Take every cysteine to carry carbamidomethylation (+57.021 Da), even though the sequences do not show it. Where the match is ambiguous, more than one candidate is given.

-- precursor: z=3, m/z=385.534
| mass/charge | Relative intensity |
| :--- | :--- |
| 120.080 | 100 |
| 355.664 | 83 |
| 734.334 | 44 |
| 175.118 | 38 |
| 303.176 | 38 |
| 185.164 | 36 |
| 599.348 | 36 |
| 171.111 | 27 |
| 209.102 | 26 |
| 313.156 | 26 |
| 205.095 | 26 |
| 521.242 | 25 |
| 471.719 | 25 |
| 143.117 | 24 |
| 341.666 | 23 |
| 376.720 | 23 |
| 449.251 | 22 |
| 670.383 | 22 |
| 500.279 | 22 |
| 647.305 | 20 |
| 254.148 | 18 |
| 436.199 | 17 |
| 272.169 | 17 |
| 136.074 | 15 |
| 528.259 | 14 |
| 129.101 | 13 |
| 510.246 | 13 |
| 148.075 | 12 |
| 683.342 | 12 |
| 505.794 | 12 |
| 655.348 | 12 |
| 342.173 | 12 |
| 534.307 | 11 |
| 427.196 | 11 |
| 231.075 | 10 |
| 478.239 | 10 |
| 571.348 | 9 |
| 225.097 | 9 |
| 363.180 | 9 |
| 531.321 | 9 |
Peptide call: VIAHSHFMGR (secure, 99%)
Modified residues: none
Matched intensity: 35%
Backbone bonds with an ion: 8 of 9
Measured neutral mass: 1153.580 Da
Fragment assignments: 175.118 y1 | 363.180 y3 | 510.246 y4 | 647.305 y5 | 734.334 y6 | 436.199 y7++ | 471.719 y8++ | 528.259 y9++ | 427.196 y7-H2O++ | 185.164 a2 | 120.080 imm(F)

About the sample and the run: Proteins were subjected to digestion with trypsin. MS2 spectra: HCD, acquired on Orbitrap Exploris 480.